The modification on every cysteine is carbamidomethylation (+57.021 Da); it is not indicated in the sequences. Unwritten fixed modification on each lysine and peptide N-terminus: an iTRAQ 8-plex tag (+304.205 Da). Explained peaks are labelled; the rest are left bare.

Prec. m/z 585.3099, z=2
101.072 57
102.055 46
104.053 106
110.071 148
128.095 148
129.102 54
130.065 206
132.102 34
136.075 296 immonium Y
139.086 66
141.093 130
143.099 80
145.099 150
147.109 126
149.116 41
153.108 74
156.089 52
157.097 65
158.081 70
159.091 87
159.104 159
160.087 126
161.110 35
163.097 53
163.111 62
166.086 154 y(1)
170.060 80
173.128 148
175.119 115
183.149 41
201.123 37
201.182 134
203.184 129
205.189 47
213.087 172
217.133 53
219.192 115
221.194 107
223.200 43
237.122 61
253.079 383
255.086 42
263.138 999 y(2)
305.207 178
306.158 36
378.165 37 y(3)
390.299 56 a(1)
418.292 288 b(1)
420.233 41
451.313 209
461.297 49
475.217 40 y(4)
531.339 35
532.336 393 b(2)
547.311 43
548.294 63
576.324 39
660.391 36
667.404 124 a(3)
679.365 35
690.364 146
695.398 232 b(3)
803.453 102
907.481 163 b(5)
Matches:
1. LNYPDPF	98%
Error: -1.6 ppm
Matched intensity: 36%
Backbone bonds with an ion: 6 of 6
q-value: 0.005
Taxon: Penaeus vannamei
Observed mass: 1168.605 Da
Cleavage: one end was not made by the enzyme
Residues the ladder does not order: none

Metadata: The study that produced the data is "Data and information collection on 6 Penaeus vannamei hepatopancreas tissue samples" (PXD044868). Sample species: Penaeus vannamei. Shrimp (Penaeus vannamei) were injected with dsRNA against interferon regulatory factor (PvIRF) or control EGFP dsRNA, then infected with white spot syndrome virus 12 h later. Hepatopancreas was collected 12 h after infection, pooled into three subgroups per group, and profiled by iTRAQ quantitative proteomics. Experimental condition: material: hepatopancreas; treatment: white spot syndrome virus infection; time: 12 h post infection. Peptides were produced with trypsin as the protease. Instrument for these spectra: Q Exactive HF.